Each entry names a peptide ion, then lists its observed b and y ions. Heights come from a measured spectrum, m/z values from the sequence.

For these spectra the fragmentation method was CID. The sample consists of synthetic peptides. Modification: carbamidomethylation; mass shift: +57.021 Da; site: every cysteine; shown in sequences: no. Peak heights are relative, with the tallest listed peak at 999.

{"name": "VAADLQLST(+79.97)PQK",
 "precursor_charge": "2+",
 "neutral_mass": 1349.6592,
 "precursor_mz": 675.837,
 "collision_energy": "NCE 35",
 "peakList": [[242.150, 60, "b3"], [275.171, 40, "y2"], [357.177, 130, "b4"], [372.224, 370, "y3"], [377.181, 20, "y6++"], [441.210, 30, "y7++"], [470.261, 280, "b5"], [497.752, 50, "y8++"], [553.238, 569, "y4"], [555.266, 40, "y9++"], [590.784, 440, "y10++"], [598.320, 400, "b6"], [626.303, 999, "y11++"], [640.270, 849, "y5"], [711.404, 300, "b7"], [753.354, 559, "y6"], [798.436, 260, "b8"], [881.413, 360, "y7"], [979.450, 50, "b9"], [994.497, 210, "y8"], [1076.502, 20, "b10"], [1109.524, 170, "y9"], [1180.561, 150, "y10"], [1204.561, 110, "b11"], [1251.598, 30, "y11"]]}

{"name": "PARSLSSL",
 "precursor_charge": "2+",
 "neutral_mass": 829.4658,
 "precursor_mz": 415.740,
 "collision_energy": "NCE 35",
 "peakList": [[132.102, 260, "y1"], [169.097, 60, "b2"], [219.134, 629, "y2"], [263.161, 60, "b5++"], [306.166, 390, "y3"], [325.198, 150, "b3"], [350.193, 749, "b7++"], [506.282, 30, "y5"], [525.314, 689, "b5"], [612.346, 999, "b6"], [662.383, 240, "y6"], [699.378, 919, "b7"], [733.420, 180, "y7"]]}

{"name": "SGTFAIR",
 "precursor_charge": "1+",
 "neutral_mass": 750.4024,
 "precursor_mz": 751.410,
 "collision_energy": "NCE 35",
 "peakList": [[246.108, 61, "b3"], [288.203, 204, "y2"], [359.240, 163, "y3"], [393.177, 61, "b4"], [464.214, 999, "b5"], [506.309, 245, "y4"], [577.298, 367, "b6"], [607.356, 245, "y5"], [664.378, 82, "y6"]]}

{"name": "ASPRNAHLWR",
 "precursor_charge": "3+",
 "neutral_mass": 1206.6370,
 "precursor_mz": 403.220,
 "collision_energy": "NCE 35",
 "peakList": [[159.076, 113, "b2"], [175.119, 38, "y1"], [306.174, 113, "y4++"], [341.693, 38, "y5++"], [361.198, 245, "y2"], [367.688, 396, "b7++"], [412.230, 19, "b4"], [424.230, 94, "b8++"], [474.282, 528, "y3"], [476.765, 38, "y7++"], [517.270, 132, "b9++"], [525.291, 942, "y8++"], [526.273, 999, "b5"], [568.807, 170, "y9++"], [597.310, 75, "b6"], [611.341, 38, "y4"], [734.369, 19, "b7"]]}

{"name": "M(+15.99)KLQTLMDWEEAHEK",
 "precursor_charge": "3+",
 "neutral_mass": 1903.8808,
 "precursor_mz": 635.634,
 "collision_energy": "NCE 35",
 "peakList": [[195.114, 42, "b3++"], [242.629, 55, "y4++"], [259.144, 42, "b4++"], [276.155, 236, "y2"], [307.151, 28, "y5++"], [309.668, 28, "b5++"], [366.210, 55, "b6++"], [371.672, 69, "y6++"], [389.222, 111, "b3"], [413.214, 194, "y3"], [431.730, 97, "b7++"], [464.712, 500, "y7++"], [484.251, 319, "y4"], [489.243, 139, "b8++"], [517.280, 180, "b4"], [522.225, 389, "y8++"], [582.283, 264, "b9++"], [587.745, 250, "y9++"], [613.294, 846, "y5"], [618.328, 721, "b5"], [644.287, 55, "y10++"], [646.804, 42, "b10++"], [694.811, 97, "y11++"], [711.326, 69, "b11++"], [731.412, 416, "b6"], [742.337, 805, "y6"], [746.844, 55, "b12++"], [758.840, 194, "y12++"], [815.383, 999, "y13++"], [862.453, 180, "b7"], [879.895, 208, "b14++"], [928.416, 375, "y7"], [977.479, 444, "b8"], [1043.443, 513, "y8"], [1163.559, 42, "b9"], [1174.483, 264, "y9"], [1388.615, 28, "y11"]]}

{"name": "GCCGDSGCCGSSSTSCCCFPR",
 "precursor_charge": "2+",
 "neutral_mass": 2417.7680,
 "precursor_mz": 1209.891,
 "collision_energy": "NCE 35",
 "peakList": [[419.240, 60, "y3"], [435.112, 30, "b4"], [550.138, 60, "b5"], [579.271, 140, "y4"], [637.170, 60, "b6"], [694.192, 90, "b7"], [739.301, 210, "y5"], [783.284, 20, "y13++"], [854.223, 110, "b8"], [863.299, 60, "y14++"], [891.810, 40, "y15++"], [899.332, 360, "y6"], [935.326, 160, "y16++"], [986.364, 999, "y7"], [992.839, 30, "y17++"], [1014.253, 110, "b9"], [1021.350, 190, "y18++"], [1071.275, 20, "b10"], [1087.412, 440, "y8"], [1101.365, 310, "y19++"], [1158.307, 190, "b11"], [1174.444, 689, "y9"], [1181.380, 170, "y20++"], [1245.339, 90, "b12"], [1261.476, 679, "y10"], [1332.371, 150, "b13"], [1348.508, 350, "y11"], [1405.529, 519, "y12"], [1433.418, 150, "b14"], [1520.450, 90, "b15"], [1565.560, 470, "y13"], [1680.481, 30, "b16"], [1725.591, 70, "y14"], [1782.612, 160, "y15"], [1840.512, 50, "b17"], [1869.644, 430, "y16"], [1984.671, 30, "y17"]]}

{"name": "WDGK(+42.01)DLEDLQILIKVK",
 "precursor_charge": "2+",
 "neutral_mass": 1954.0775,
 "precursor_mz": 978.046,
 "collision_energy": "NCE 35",
 "peakList": [[359.135, 20, "b3"], [374.276, 140, "y3"], [487.360, 110, "y4"], [501.214, 20, "b8++"], [529.241, 70, "b4"], [557.756, 10, "b9++"], [600.444, 220, "y5"], [621.786, 30, "b10++"], [644.267, 120, "b5"], [656.416, 30, "y11++"], [678.328, 80, "b11++"], [713.528, 150, "y6"], [713.929, 40, "y12++"], [734.870, 40, "b12++"], [757.352, 80, "b6"], [791.412, 20, "b13++"], [798.982, 410, "y13++"], [827.493, 999, "y14++"], [841.587, 190, "y7"], [855.459, 110, "b14++"], [885.006, 120, "y15++"], [886.394, 100, "b7"], [904.993, 160, "b15++"], [954.671, 360, "y8"], [1001.421, 140, "b8"], [1069.698, 300, "y9"], [1114.505, 40, "b9"], [1198.741, 270, "y10"], [1242.564, 110, "b10"], [1311.825, 310, "y11"], [1355.648, 90, "b11"], [1426.852, 410, "y12"], [1468.732, 100, "b12"], [1581.816, 120, "b13"], [1653.979, 20, "y14"], [1808.979, 30, "b15"]]}

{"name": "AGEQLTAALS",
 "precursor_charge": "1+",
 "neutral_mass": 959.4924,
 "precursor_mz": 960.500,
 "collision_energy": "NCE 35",
 "peakList": [[499.251, 20, "b5"], [600.299, 40, "b6"], [671.336, 140, "b7"], [742.373, 340, "b8"], [855.457, 999, "b9"]]}

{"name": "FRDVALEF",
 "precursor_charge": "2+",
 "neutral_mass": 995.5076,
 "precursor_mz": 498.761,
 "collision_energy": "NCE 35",
 "peakList": [[166.086, 340, "y1"], [295.129, 170, "y2"], [304.177, 20, "b2"], [351.700, 30, "b6++"], [408.213, 70, "y3"], [416.222, 450, "b7++"], [425.227, 10, "y7++"], [479.250, 40, "y4"], [518.272, 60, "b4"], [589.309, 120, "b5"], [693.345, 20, "y6"], [702.393, 579, "b6"], [831.436, 999, "b7"]]}

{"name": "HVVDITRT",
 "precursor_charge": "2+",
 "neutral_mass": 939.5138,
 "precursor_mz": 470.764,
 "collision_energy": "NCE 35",
 "peakList": [[237.135, 460, "b2"], [336.203, 40, "b3"], [377.214, 30, "y3"], [402.235, 10, "y7++"], [411.235, 140, "b7++"], [451.230, 90, "b4"], [490.298, 170, "y4"], [564.314, 20, "b5"], [605.325, 160, "y5"], [704.394, 999, "y6"], [803.462, 160, "y7"]]}

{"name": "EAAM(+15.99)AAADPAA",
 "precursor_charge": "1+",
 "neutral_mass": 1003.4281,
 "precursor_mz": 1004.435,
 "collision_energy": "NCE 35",
 "peakList": [[444.209, 30, "y5"], [490.197, 30, "b5"], [515.246, 40, "y6"], [561.234, 90, "b6"], [632.271, 270, "b7"], [733.319, 30, "y8"], [747.298, 999, "b8"], [804.356, 30, "y9"], [844.351, 20, "b9"], [915.388, 300, "b10"]]}

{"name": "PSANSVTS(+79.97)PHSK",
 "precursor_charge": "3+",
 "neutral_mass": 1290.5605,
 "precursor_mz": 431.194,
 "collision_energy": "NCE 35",
 "peakList": [[185.092, 42, "b2"], [234.145, 187, "y2"], [256.129, 250, "b3"], [318.131, 62, "y5++"], [368.655, 333, "y6++"], [370.172, 104, "b4"], [371.204, 83, "y3"], [418.189, 83, "y7++"], [457.204, 583, "b5"], [461.705, 42, "y8++"], [468.257, 104, "y4"], [518.727, 42, "y9++"], [529.719, 250, "b10++"], [554.245, 167, "y10++"], [556.273, 104, "b6"], [573.235, 42, "b11++"], [597.761, 146, "y11++"], [635.255, 83, "y5"], [736.303, 999, "y6"]]}

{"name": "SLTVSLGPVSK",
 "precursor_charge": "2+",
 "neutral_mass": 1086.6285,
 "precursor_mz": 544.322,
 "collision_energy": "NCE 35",
 "peakList": [[201.123, 130, "b2"], [234.145, 60, "y2"], [244.147, 70, "y5++"], [300.689, 50, "y6++"], [302.171, 70, "b3"], [333.213, 20, "y3"], [344.205, 20, "y7++"], [393.740, 10, "y8++"], [401.239, 100, "b4"], [430.266, 400, "y4"], [444.263, 250, "y9++"], [487.287, 779, "y5"], [488.271, 360, "b5"], [500.806, 470, "y10++"], [600.372, 160, "y6"], [601.356, 250, "b6"], [658.377, 999, "b7"], [687.404, 460, "y7"], [755.430, 40, "b8"], [786.472, 160, "y8"], [854.498, 90, "b9"], [887.520, 290, "y9"], [941.530, 40, "b10"]]}